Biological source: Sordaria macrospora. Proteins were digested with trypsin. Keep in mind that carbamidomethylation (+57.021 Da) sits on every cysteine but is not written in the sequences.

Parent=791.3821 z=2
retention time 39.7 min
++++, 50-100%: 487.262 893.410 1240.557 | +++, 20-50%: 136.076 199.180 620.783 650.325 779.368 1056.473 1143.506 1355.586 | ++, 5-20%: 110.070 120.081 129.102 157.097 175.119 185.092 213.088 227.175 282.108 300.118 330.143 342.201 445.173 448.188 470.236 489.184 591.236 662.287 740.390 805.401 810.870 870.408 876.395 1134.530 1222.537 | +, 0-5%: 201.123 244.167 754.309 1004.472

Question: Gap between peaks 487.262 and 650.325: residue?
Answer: A difference of 163.063 is observed; it matches tyrosine (Y), residue mass 163.063.

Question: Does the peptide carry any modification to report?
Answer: The answer is no.

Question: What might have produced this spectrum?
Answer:
1. LLDPSYNEYPSQR (confidence 99%)

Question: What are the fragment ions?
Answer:
175.12,y1
487.26,y4
650.33,y5
779.37,y6
893.41,y7
1056.47,y8
1143.51,y9
1240.56,y10
620.78,y10^2
1355.59,y11
227.18,b2
342.20,b3
470.24,y4-NH3
1222.54,y10-H2O
199.18,a2
157.10,int PS-CO
185.09,int PS
213.09,int DP
282.11,int DPS-H2O
300.12,int DPS
591.24,int PSYNE
754.31,int PSYNEY
136.08,Imm-Y

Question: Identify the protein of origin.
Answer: Rho-GAP domain-containing protein (SMACR_08043, A0A8S8ZTG7), residues 198 to 210.

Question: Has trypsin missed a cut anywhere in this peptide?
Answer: Missed sites: 0.

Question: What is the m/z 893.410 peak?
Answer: m/z: 893.410 | Ion: y7 | Description: the last 7 residues (NEYPSQR), charge 1+